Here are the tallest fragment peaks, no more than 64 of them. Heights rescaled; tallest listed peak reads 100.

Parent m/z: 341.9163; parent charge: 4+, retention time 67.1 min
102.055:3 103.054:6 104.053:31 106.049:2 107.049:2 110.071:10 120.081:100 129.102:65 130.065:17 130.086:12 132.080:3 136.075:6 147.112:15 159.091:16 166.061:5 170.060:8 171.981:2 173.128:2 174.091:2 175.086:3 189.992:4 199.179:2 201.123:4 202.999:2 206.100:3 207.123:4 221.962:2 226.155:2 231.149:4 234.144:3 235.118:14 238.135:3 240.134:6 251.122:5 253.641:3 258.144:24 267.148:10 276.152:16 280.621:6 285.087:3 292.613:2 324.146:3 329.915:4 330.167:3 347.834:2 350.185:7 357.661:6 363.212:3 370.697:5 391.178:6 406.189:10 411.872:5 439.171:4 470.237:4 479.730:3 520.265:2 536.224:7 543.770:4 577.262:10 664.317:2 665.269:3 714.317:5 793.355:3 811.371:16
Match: MFFKPHWDEK - secure, 99%
Molecular formula: C66H89N15O15S | Calculated monoisotopic mass: 1363.6383 Da | Explained intensity: 75% | From protein: Serpin H1 (SERPINH1, P50454) | Location: 204-213
Ions assigned:
imm E: 102.055
imm M: 104.053
imm H: 110.071
imm F: 120.081
y1-18: 129.102
y1-17: 130.086
y1: 147.112
imm W: 159.091
internal-PH-28: 207.123
internal-KP: 226.155
internal-PH: 235.118
a2: 251.122
y2-18: 258.144
y2: 276.152
y4-17^2: 280.621
internal-HW: 324.146
y5^2: 357.661
internal-KPH: 363.212
y3: 391.178
y6^2: 406.189
y9^3: 411.872
internal-HWD: 439.171
y7^2: 470.237
internal-PHWD: 536.224
y8^2: 543.770
y4: 577.262
internal-PHWDE: 665.269
y5: 714.317
y6-18: 793.355
y6: 811.371

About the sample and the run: The material is from Homo sapiens. Sample conditions: strain: K562; treatment: none (nuclear proteome); extract: nuclear extract, FASP digest; method: label-free, SAX fractionation; fraction: SAX pH 6. Fragmentation was done with HCD.